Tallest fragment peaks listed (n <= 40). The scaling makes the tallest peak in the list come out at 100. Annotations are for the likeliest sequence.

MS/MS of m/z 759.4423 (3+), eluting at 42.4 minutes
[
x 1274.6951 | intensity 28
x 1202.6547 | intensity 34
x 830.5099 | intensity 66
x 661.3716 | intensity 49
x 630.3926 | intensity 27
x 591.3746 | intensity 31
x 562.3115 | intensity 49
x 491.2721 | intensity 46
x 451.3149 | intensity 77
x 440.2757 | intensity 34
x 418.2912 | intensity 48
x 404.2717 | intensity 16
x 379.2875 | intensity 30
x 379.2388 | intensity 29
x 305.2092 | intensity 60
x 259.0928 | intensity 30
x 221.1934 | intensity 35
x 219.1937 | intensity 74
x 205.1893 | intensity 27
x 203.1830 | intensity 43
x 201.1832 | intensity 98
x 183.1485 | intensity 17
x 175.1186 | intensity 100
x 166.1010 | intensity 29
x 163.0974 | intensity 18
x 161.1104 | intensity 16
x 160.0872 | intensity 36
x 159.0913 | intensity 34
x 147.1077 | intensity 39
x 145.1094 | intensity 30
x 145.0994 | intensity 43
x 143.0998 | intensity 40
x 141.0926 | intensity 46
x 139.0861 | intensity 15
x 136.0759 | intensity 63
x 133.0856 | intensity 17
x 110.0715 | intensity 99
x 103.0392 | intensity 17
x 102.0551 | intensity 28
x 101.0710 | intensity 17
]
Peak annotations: 175.1186 y1, 630.3926 y6, 830.5099 y8, 591.3746 b3, 305.2092 whole tag
Sequence: TGK(itraq8)IDAIAGDSISLAGTILR (confidence 90%)
PTMs: an iTRAQ 8-plex tag on K3 | Calculated monoisotopic mass: 2275.3054 Da | Error: -0.2 ppm | Explained intensity: 17% | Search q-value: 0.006 | Species: Microcystis aeruginosa | Stretches of unproven order: T1-K3, I4-I12, S13-L14, A15-L19

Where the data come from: The specimen is from Microcystis aeruginosa. Conditions of this sample: strain: FACHB-905; material: cells; medium: BG-11 with varied phosphorus; time: 7 days; mixed conditions: phosphorus 5.4 mg/L (2 replicates), 0.054 mg/L (3 replicates), 0 mg/L (3 replicates); fraction: SCX fraction 10. Digest: trypsin. Fragment spectra were generated by HCD and measured on Q Exactive HF.